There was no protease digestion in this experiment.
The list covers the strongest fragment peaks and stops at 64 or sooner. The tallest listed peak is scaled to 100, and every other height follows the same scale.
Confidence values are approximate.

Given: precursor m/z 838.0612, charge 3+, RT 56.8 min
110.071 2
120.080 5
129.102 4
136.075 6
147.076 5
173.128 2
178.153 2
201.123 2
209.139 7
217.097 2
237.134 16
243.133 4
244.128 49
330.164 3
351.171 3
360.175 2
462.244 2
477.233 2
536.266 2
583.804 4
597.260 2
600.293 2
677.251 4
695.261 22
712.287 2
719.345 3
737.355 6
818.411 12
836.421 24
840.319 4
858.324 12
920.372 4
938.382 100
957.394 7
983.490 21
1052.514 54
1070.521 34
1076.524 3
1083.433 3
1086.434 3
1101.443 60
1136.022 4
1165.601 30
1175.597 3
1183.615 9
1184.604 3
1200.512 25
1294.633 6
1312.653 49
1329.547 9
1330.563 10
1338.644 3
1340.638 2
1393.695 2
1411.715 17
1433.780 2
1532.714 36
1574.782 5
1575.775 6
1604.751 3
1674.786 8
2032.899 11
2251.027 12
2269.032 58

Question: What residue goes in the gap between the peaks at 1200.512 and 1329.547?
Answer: For a gap of 129.035, the match is glutamate (E), with residue mass 129.043.

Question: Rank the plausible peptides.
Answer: HVPQTSSVFSIEVYPEDHSEPQ
Posterior probability: 0.99
Alternative assignments: -

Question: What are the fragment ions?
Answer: y8 (938.382), y9 (1101.443), b20 (2269.032), b10-H2O (1052.514), y2 (244.128), b12 (1312.653), b10 (1070.521), b11-H2O (1165.601), y10 (1200.512), b8 (836.421), y6-NH3 (695.261), b9 (983.490), b13 (1411.715), b2 (237.134), b8-H2O (818.411), b20-H2O (2251.027), y18-H2O (2032.899), y11 (1329.547), b11 (1183.615), a2 (209.139), b7 (737.355), b14 M+1 (1575.775), immonium Y (136.075), b12-H2O (1294.633), y1 (147.076), b14 (1574.782), immonium F (120.080), y8-H2O (920.372), internal IE (243.133), internal SIE (330.164), b7-H2O (719.345), y9-H2O (1083.433), y6 (712.287), y5 (597.260), internal FSIE (477.233), b7-H2O²⁺ (360.175), b13-H2O (1393.695), b4 (462.244), immonium H (110.071), internal SI (201.123), internal SI-CO (173.128), internal PQTSSV (600.293)

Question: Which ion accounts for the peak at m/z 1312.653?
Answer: m/z 1312.653 is identified as b12, representing the first 12 residues (HVPQTSSVFSIE), charge 1+.